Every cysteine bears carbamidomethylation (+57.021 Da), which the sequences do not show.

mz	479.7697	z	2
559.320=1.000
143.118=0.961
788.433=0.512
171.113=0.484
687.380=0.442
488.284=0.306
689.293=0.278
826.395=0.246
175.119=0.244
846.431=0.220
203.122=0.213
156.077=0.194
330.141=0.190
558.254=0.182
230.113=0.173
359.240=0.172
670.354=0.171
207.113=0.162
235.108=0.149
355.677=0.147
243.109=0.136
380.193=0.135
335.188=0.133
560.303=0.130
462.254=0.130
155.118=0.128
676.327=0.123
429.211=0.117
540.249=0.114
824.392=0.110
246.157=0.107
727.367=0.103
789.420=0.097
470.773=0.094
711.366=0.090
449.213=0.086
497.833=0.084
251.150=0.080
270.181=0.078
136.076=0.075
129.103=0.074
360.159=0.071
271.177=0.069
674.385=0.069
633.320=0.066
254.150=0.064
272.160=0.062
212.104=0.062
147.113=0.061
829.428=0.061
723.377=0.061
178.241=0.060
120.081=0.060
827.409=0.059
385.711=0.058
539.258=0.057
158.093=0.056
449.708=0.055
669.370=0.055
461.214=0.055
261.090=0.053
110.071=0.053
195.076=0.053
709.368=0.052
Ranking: {"GLTQAELAR": "firm"}
Monoisotopic mass: 957.5243 Da | Precursor mass error: +0.5 ppm | Residues the ladder does not order: G1-L2
Fragment ions: 143.12 [a2] | 158.09 [y1-NH3] | 171.11 [b2] | 175.12 [y1] | 212.10 [internal TQ-H2O] | 230.11 [internal TQ] | 246.16 [y2] | 254.15 [b3-H2O] | 272.16 [b3] | 335.19 [y6-H2O^2+] | 359.24 [y3] | 385.71 [y7-H2O^2+] | 488.28 [y4] | 559.32 [y5] | 669.37 [y6-H2O] | 670.35 [y6-NH3] | 687.38 [y6] | 788.43 [y7]

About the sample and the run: Biological source: Moorella thermoacetica ATCC 39073. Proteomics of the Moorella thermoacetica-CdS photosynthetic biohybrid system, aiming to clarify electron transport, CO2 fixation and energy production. The proteins underwent trypsin digestion. Instrument: Orbitrap Fusion Lumos (fragmentation by HCD).